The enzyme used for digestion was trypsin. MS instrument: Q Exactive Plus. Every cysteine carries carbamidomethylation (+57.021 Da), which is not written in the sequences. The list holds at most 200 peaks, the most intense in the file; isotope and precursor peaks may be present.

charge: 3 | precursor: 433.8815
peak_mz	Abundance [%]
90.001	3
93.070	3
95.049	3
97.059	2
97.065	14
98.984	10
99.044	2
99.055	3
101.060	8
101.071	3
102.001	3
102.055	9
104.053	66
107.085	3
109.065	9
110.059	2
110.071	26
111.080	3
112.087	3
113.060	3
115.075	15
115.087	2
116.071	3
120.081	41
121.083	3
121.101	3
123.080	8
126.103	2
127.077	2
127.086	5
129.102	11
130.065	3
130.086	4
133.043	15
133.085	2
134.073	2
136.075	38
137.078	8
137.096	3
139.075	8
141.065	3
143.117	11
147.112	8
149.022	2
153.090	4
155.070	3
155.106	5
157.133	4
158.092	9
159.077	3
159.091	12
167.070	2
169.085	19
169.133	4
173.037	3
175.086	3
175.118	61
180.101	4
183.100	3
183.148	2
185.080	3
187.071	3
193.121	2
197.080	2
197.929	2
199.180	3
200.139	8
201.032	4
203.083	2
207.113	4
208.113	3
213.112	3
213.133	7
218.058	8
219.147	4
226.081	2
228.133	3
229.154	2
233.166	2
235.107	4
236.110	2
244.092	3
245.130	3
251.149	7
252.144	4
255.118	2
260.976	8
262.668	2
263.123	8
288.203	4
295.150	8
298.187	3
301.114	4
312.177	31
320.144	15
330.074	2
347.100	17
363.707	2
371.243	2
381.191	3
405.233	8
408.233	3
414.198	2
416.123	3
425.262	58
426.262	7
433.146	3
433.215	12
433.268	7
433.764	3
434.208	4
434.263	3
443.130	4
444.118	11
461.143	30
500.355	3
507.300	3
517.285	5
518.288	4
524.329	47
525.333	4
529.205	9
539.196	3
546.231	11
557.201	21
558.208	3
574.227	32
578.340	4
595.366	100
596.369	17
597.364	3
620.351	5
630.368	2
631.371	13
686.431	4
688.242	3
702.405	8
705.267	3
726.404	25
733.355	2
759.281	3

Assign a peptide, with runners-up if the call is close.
{"CGENLMAVLHR": "99%"}

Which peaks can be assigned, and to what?
y1	175.118
y2	312.177
y3	425.262
y3²⁺	213.133
y4	524.329
y4²⁺	262.668
y5	595.366
y5²⁺	298.187
y6	726.404
y6²⁺	363.707
b2	218.058
b3	347.100
b4	461.143
b5	574.227
b6	705.267
y1-NH3	158.092
y2-NH3	295.150
y3-NH3	408.233
y4-NH3	507.300
y5-NH3	578.340
b4-H2O	443.130
b4-NH3	444.118
b5-NH3	557.201
b6-NH3	688.242
b7-NH3	759.281
a1	133.043
a4	433.146
a5	546.231
int(GE-CO)	159.077
int(GE)	187.071
int(NL-CO)	200.139
int(MA)	203.083
int(EN-H2O)	226.081
int(NL)	228.133
int(EN)	244.092
int(LM)	245.130
int(LH)	251.149
int(GEN)	301.114
int(GENL)	414.198
immonium E	102.055
immonium M	104.053
immonium H	110.071
immonium R-NH3	112.087
y3 13C	426.262
y4 13C	525.333
b5-NH3 13C	558.208
y5 13C	596.369

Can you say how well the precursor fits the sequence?
Calc. m/z 433.8814, error +0.2 ppm.

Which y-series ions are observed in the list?
y1, y2, y3, y4, y5 and y6.

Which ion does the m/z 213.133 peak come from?
Peak m/z 213.133 -> y3²⁺: the last 3 residues (LHR), charge 2+.

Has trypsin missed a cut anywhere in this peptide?
No missed cleavages.